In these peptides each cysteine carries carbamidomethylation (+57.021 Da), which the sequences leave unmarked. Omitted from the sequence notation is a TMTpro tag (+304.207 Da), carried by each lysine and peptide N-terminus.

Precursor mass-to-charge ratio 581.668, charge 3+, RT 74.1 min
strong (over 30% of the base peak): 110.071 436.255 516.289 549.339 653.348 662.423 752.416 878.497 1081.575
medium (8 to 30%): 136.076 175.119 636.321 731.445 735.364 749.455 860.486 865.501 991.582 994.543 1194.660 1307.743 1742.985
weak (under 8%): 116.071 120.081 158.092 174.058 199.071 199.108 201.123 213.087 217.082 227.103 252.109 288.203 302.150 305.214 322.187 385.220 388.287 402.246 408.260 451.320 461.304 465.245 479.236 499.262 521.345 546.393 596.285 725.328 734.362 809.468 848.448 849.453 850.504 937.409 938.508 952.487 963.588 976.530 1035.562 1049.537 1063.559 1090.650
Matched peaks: 175.119 y1+ +R; 288.203 y2+ +L; 402.246 y3+ +N; 516.289 y4+ +N; 653.348 y5+ +H; 752.416 y6+ +V; 865.501 y7+ +L; 994.543 y8+ +E; 1081.575 y9+ +S; 1194.660 y10+ +I; 1307.743 y11+ +I; 436.255 b1+ +M; 549.339 b2+ +I; 662.423 b3+ +I; 749.455 b4+ +S; 878.497 b5+ +E; 991.582 b6+ +L; 1090.650 b7+ +V; 158.092 y1-NH3+; 385.220 y3-NH3+; 499.262 y4-NH3+; 636.321 y5-NH3+; 976.530 y8-H2O+; 1063.559 y9-H2O+; 731.445 b4-H2O+; 860.486 b5-H2O+; 408.260 a1+; 521.345 a2+; 850.504 a5+; 963.588 a6+; 1742.985 precursor+; 199.071 internal SE-H2O; 201.123 internal IS; 217.082 internal SE; 252.109 internal HN; 479.236 internal HNNL; 110.071 H immonium; 305.214 tag ion
Candidate: MIISELVHNNLR 99%
Modified residues: only the fixed ones
Share of listed intensity explained: 86%
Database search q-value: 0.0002
Residues the ladder does not order: none

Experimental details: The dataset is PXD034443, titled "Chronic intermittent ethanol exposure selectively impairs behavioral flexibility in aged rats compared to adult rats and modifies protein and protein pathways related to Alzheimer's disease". The sample was sourced from Rattus norvegicus. Conditions of this sample: material: hippocampus; time: young adult (8 weeks old at start); tmt mix: ethanol gavage and water gavage rats; fraction: 16. Protease: trypsin. Instrument used: Q Exactive HF.